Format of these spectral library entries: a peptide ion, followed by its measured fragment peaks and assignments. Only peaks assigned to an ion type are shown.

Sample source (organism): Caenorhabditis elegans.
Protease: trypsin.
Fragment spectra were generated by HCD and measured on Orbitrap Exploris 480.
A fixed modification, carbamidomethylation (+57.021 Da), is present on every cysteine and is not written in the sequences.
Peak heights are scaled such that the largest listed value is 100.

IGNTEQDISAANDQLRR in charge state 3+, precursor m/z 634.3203
894.432=100 "y16++"
693.855=56 "y12++"
758.376=44 "y13++"
808.898=36 "y14++"
885.922=29 "y16-NH3++"
865.921=28 "y15++"
629.825=26 "y11++"
515.771=23 "y9++"
171.112=16 "b2"
685.343=14 "y12-NH3++"
857.404=10 "y15-NH3++"
885.429=9 "y16-H2O++"
175.118=9 "y1"
628.641=9 "prec-NH3+++"
285.154=9 "b3"
749.874=9 "y13-H2O++ 13C"
749.376=8 "y13-H2O++"
684.848=6 "y12-H2O++"
216.097=5 "internal-NT"
143.117=5 "a2"
800.391=4 "y14-NH3++"
799.899=4 "y14-H2O++"
286.686=4 "y4++"
1013.510=4 "y9-NH3"
472.257=4 "y8++"
255.107=3 "internal-GNT-H2O"
628.315=3 "prec-H2O+++"
273.118=3 "internal-GNT"
497.232=3 "b5-H2O"
188.103=3 "internal-NT-CO"
172.071=2 "internal-GN"
855.435=2 "y7-NH3"
386.202=2 "b4"
159.076=2 "internal-SA"
368.189=2 "b4-H2O"
231.097=2 "internal-TE"
203.102=1 "internal-TE-CO"
Chance of being right: 0.99

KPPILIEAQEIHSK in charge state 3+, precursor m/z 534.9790
129.102=100 "y1-H2O"
549.373=83 "b5"
812.423=57 "y7"
613.327=56 "y5"
941.464=48 "y8"
371.201=46 "y3"
662.456=40 "b6"
737.913=39 "y13++"
421.277=29 "internal-PPIL"
436.289=29 "b4"
791.505=28 "b7"
741.377=28 "y6"
484.287=26 "y4"
724.362=25 "y6-NH3"
234.146=22 "y2"
406.716=19 "y7++"
147.112=18 "y1"
492.278=17 "y13+++"
923.461=16 "y8-H2O"
226.154=16 "b2"
324.227=15 "internal-PIL"
362.687=15 "y6-NH3++"
862.537=13 "b8"
689.382=13 "y12++"
462.231=13 "y8-H2O++"
924.447=12 "y8-NH3"
1167.619=11 "y10"
308.197=11 "internal-PPI"
1054.543=10 "y9"
362.189=10 "y6-H2O++"
595.321=9 "y5-H2O"
314.169=9 "internal-IEA"
353.191=8 "y3-H2O"
Chance of being right: 0.99

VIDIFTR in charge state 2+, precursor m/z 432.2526
651.342=100 "y5"
185.164=66 "a2"
536.316=23 "y4"
764.425=18 "y6"
423.233=11 "y3"
213.158=11 "b2"
175.119=9 "y1"
328.184=7 "b3"
259.139=5 "y2-NH3"
201.122=5 "internal-ID-CO"
120.081=4 "F immonium"
229.118=4 "internal-ID"
406.209=4 "y3-NH3"
634.318=3 "y5-NH3"
276.166=3 "y2"
158.093=1 "y1-NH3"
249.122=1 "internal-FT"
376.187=1 "internal-DIF"
Chance of being right: 0.99

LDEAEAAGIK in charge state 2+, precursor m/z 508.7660
903.438=100 "y9"
129.102=73 "y1-H2O"
229.117=69 "b2"
201.122=67 "a2"
788.412=59 "y8"
659.365=39 "y7"
147.112=36 "y1"
588.330=34 "y6"
317.219=28 "y3"
130.086=28 "y1-NH3"
459.293=24 "y5"
388.254=22 "y4"
770.401=19 "y8-H2O"
245.076=17 "internal-DE"
Chance of being right: 0.99

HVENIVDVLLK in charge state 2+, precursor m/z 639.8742
237.134=100 "b2"
209.139=97 "a2"
1042.608=84 "y9"
906.465=54 "b8"
807.398=50 "b7"
147.112=50 "y1"
260.196=44 "y2"
129.101=36 "y1-H2O"
1141.677=35 "y10"
1019.556=34 "b9"
472.345=27 "y4"
593.305=23 "b5"
373.280=18 "y3"
913.564=17 "y8"
130.086=15 "y1-NH3"
1132.621=14 "b10"
686.434=14 "y6"
348.165=12 "b3-H2O"
480.220=10 "b4"
587.371=10 "y5"
215.102=8 "internal-VD"
799.516=7 "y7"
366.181=6 "b3"
888.456=6 "b8-H2O"
Chance of being right: 0.99

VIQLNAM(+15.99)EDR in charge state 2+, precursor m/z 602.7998
185.164=100 "a2"
992.438=53 "y8"
928.442=47 "y8-CH4SO"
751.301=45 "y6"
864.386=44 "y7"
341.216=39 "b3"
800.388=38 "y7-CH4SO"
487.720=25 "y8-H2O++"
213.158=22 "b2"
175.118=22 "y1"
637.261=17 "y5"
687.304=17 "y6-CH4SO"
975.416=15 "y8-NH3"
573.263=13 "y5-CH4SO"
566.222=9 "y4"
593.792=8 "prec-H2O++"
419.189=6 "y3"
Chance of being right: 0.90